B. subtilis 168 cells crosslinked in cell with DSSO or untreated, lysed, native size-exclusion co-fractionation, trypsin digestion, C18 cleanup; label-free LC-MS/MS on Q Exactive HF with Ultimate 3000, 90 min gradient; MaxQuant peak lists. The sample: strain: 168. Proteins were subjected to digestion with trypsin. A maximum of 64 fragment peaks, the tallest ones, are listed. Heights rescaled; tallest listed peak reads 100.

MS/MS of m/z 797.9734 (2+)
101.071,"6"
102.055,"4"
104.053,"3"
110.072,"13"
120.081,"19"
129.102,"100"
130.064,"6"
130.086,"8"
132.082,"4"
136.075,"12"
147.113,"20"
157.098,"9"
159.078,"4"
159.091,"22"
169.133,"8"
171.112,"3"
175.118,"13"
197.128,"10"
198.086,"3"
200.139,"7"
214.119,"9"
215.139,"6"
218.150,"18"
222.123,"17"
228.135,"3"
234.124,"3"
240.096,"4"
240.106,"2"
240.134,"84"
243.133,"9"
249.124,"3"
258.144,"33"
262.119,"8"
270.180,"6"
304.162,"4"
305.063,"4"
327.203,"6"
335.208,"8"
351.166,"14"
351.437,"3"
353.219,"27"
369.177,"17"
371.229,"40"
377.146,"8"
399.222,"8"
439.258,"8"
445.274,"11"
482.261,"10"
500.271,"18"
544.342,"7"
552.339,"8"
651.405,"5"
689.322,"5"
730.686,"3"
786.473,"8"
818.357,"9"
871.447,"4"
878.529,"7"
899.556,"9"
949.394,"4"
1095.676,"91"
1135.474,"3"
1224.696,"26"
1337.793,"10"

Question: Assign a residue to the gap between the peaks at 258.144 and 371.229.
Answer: The two peaks differ by 113.085; this matches leucine or isoleucine (L/I), residue mass 113.084.

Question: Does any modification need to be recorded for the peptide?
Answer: Nope.

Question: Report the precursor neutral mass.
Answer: By the relation M = (m/z − 1.00728) × 2, M is 1593.932 Da.

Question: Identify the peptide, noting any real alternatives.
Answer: EKIEPVIEIVNIAK
Posterior probability: 0.99

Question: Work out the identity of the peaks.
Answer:
102.055,a1+
129.102,y1-H2O+
130.086,y1-NH3+
147.113,y1+
169.133,int. PV-CO
197.128,int. PV
200.139,y2-H2O+
214.119,int. VN
215.139,int. IE-CO
218.150,y2+
228.135,int. NI
240.134,b2-H2O+
243.133,int. IE
258.144,b2+
327.203,int. IVN
353.219,b3-H2O+
371.229,b3+
445.274,y4+
482.261,b4-H2O+
500.271,b4+
544.342,y5+
552.339,int. PVIEI
651.405,int. PVIEIV
786.473,y7+
899.556,y8+
1095.676,y10+
1337.793,y12+

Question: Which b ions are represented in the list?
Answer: b2, b3 and b4.

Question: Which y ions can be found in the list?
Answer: y1, y2, y4, y5, y7, y8, y10 and y12.